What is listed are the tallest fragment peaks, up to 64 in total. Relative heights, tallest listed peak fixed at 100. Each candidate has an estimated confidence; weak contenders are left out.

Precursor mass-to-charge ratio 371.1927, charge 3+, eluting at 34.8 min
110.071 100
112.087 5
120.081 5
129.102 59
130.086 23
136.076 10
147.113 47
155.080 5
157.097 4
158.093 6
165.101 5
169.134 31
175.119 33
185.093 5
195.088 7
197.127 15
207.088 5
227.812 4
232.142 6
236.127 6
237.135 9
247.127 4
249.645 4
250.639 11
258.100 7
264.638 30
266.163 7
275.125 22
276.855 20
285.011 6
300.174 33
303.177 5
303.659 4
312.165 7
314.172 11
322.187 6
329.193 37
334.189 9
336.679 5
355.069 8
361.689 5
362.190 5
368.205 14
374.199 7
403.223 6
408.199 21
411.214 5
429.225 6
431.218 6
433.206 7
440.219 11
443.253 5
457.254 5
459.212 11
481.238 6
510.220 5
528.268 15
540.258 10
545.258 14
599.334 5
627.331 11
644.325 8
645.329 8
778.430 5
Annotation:
| m/z | ion |
|---|---|
| 110.071 | H immonium |
| 112.087 | R-NH3 immonium |
| 136.076 | Y immonium |
| 158.093 | y1-NH3 |
| 165.101 | y3(2+) |
| 175.119 | y1 |
| 232.142 | y2 |
| 266.163 | b2 |
| 312.165 | y3-NH3 |
| 329.193 | y3 |
| 411.214 | b3-H2O |
| 429.225 | b3 |
| 440.219 | y4-NH3 |
| 457.254 | y4 |
Top hit: HKYPEQPGR
Chance of being right: 99%
Modified residues: none; Molecular formula: C49H74N16O14; Theoretical neutral mass: 1110.5570 Da; Precursor error: -0.7 ppm; Cleavages seen: 6 of 8; Source protein: Retinoic acid receptor RXR-alpha (Rxra, P28700); Taxon: Mus musculus; Precursor neutral mass: 1110.556 Da; Residues whose order the peaks leave open: H1-K2, P4-E5

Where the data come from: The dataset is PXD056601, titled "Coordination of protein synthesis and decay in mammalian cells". Taxonomy: Mus musculus. Enzyme used for proteolysis: trypsin. MS/MS on Orbitrap Exploris 480, fragmentation by HCD.